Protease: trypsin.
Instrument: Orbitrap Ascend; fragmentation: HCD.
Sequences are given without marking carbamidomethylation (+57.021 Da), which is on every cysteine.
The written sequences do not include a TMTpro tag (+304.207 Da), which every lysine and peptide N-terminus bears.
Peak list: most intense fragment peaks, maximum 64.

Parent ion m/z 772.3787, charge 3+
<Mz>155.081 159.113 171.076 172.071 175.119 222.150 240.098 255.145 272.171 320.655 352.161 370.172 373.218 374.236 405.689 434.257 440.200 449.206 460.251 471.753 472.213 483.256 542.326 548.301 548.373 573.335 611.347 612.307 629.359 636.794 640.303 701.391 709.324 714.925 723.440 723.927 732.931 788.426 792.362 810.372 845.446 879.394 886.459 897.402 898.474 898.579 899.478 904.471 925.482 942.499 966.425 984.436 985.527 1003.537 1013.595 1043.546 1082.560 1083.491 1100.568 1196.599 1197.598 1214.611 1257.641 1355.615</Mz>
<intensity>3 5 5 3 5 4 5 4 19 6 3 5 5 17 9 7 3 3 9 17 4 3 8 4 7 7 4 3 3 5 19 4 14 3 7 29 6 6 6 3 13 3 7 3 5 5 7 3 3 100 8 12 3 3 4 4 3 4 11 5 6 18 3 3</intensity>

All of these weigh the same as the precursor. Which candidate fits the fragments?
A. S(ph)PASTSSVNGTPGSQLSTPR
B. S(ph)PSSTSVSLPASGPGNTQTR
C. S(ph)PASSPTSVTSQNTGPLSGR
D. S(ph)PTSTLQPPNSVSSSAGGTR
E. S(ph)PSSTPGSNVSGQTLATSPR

A - S(ph)PASTSSVNGTPGSQLSTPR. For the b and y ions, the match counts are 15 for A, 2 for B, 3 for C, 3 for D and 5 for E.

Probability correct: 99%
Peak identities: [(175.119, "y1"), (272.171, "y2"), (373.218, "y3"), (460.251, "y4"), (573.335, "y5"), (701.391, "y6"), (788.426, "y7"), (845.446, "y8"), (942.499, "y9"), (471.753, "y9^2"), (1043.546, "y10"), (1100.568, "y11"), (1214.611, "y12"), (472.213, "b1"), (640.303, "b3"), (255.145, "y2-NH3"), (925.482, "y9-NH3"), (1082.560, "y11-H2O"), (1196.599, "y12-H2O"), (542.326, "b3-H3PO4"), (629.359, "b4-H3PO4"), (709.324, "b4-H2O"), (810.372, "b5-H2O"), (897.402, "b6-H2O"), (904.471, "b7-H3PO4"), (984.436, "b7-H2O"), (1003.537, "b8-H3PO4"), (1355.615, "b11-H2O"), (612.307, "a3"), (155.081, "int. PG"), (172.071, "int. NG"), (370.172, "int. NGTP"), (483.256, "int. PGSQL"), (1197.598, "y12-H2O M+1")]